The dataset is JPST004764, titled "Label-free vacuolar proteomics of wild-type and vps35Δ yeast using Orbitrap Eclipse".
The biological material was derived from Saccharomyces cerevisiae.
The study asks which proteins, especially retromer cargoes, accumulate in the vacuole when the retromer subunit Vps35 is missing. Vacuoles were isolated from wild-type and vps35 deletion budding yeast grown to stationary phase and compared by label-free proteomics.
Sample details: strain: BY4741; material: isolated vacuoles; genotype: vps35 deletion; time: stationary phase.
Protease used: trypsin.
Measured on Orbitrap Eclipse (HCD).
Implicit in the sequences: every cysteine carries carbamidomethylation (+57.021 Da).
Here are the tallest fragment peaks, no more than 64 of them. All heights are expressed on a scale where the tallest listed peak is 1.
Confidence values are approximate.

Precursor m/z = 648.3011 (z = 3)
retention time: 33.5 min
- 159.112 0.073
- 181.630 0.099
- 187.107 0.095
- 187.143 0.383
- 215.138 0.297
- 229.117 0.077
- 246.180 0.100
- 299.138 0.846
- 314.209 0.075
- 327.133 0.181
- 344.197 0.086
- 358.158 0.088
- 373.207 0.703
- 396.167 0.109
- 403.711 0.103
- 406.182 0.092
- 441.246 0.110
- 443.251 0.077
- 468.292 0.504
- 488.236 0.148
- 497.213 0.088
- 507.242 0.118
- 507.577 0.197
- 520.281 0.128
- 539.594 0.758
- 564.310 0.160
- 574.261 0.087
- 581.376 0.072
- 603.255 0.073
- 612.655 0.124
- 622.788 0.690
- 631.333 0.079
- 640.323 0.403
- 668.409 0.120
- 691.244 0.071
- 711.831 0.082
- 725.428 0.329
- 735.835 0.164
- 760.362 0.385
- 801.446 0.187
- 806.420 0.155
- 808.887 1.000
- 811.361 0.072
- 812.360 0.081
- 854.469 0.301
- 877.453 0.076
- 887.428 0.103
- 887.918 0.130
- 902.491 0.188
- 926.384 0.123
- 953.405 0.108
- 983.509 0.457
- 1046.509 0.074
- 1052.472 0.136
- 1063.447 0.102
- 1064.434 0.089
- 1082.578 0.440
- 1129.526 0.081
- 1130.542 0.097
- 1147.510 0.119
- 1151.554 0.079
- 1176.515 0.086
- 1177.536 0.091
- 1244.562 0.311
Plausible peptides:
1. YYPPFVLHDAHDDPEK | 99%
Modifications: none
Precursor mass error: -4.2 ppm
Share of listed intensity explained: 40%
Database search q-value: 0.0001
Observed mass: 1941.881 Da
Stretches of unproven order: F5-V6, A10-H11, P14-K16
Assignments:
- 159.112 0.073 (?)
- 181.630 0.099 (?)
- 187.107 0.095 (y3++)
- 187.143 0.383 (?)
- 215.138 0.297 (?)
- 229.117 0.077 (?)
- 246.180 0.100 (?)
- 299.138 0.846 (a2)
- 314.209 0.075 (?)
- 327.133 0.181 (b2)
- 344.197 0.086 (int. PFV)
- 358.158 0.088 (?)
- 373.207 0.703 (y3)
- 396.167 0.109 (?)
- 403.711 0.103 (?)
- 406.182 0.092 (y7++)
- 441.246 0.110 (int. PPFV)
- 443.251 0.077 (?)
- 468.292 0.504 (?)
- 488.236 0.148 (y4)
- 497.213 0.088 (?)
- 507.242 0.118 (y13+++)
- 507.577 0.197 (y13+++ M+1)
- 520.281 0.128 (?)
- 539.594 0.758 (y14+++)
- 564.310 0.160 (?)
- 574.261 0.087 (?)
- 581.376 0.072 (?)
- 603.255 0.073 (y5)
- 612.655 0.124 (?)
- 622.788 0.690 (?)
- 631.333 0.079 (?)
- 640.323 0.403 (?)
- 668.409 0.120 (?)
- 691.244 0.071 (?)
- 711.831 0.082 (y12++)
- 725.428 0.329 (?)
- 735.835 0.164 (?)
- 760.362 0.385 (y13++)
- 801.446 0.187 (?)
- 806.420 0.155 (?)
- 808.887 1.000 (y14++)
- 811.361 0.072 (y7)
- 812.360 0.081 (?)
- 854.469 0.301 (?)
- 877.453 0.076 (?)
- 887.428 0.103 (?)
- 887.918 0.130 (?)
- 902.491 0.188 (?)
- 926.384 0.123 (y8)
- 953.405 0.108 (?)
- 983.509 0.457 (?)
- 1046.509 0.074 (?)
- 1052.472 0.136 (?)
- 1063.447 0.102 (y9)
- 1064.434 0.089 (?)
- 1082.578 0.440 (?)
- 1129.526 0.081 (?)
- 1130.542 0.097 (?)
- 1147.510 0.119 (?)
- 1151.554 0.079 (?)
- 1176.515 0.086 (y10)
- 1177.536 0.091 (?)
- 1244.562 0.311 (?)